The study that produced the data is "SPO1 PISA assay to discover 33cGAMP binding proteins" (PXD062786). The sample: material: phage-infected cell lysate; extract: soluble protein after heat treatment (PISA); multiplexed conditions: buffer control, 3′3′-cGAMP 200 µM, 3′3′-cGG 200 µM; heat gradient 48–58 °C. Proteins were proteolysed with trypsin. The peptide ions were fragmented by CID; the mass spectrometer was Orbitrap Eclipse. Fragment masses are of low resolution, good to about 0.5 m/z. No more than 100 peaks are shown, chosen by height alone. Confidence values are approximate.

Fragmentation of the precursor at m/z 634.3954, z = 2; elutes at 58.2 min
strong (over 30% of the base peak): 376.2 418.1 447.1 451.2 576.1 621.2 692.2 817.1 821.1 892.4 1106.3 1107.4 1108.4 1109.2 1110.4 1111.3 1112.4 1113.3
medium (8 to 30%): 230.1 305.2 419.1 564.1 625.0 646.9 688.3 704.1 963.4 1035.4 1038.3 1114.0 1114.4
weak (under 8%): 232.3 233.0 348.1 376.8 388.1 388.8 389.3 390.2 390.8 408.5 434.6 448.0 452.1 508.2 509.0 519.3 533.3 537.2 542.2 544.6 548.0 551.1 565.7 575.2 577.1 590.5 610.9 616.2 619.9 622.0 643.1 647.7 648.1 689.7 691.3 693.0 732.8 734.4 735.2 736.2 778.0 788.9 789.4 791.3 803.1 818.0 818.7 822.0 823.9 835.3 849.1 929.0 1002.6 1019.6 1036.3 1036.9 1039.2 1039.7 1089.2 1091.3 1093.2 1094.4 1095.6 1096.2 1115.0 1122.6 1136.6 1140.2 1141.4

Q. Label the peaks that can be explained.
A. y1 +K[+304.2071] at 451.2 | y2 +L at 564.1 | y3 +G at 621.2 | y4 +A at 692.2 | y5 +E at 821.1 | y6 +A at 892.4 | b1 +[+304.2071]-A at 376.2 | b2 +A at 447.1 | b3 +E at 576.1 | b4 +A at 646.9 | b5 +G at 704.1 | b6 +L at 817.1 | a1 at 348.1 | prec-H2O++ at 625.0 | b2 13C at 448.0 | y1 13C at 452.1 | b3 13C at 577.1 | b6 13C at 818.0 | y5 13C at 822.0

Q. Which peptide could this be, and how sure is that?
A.
* [+304.2071]-AAEAGLK[+304.2071]: very high, 99%

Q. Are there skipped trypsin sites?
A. Missed sites: 0.

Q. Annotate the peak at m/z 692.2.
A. The m/z 692.2 peak is y4, meaning the last 4 residues (AGLK), charge 1+.

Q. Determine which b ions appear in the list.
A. b1, b2, b3, b4, b5 and b6.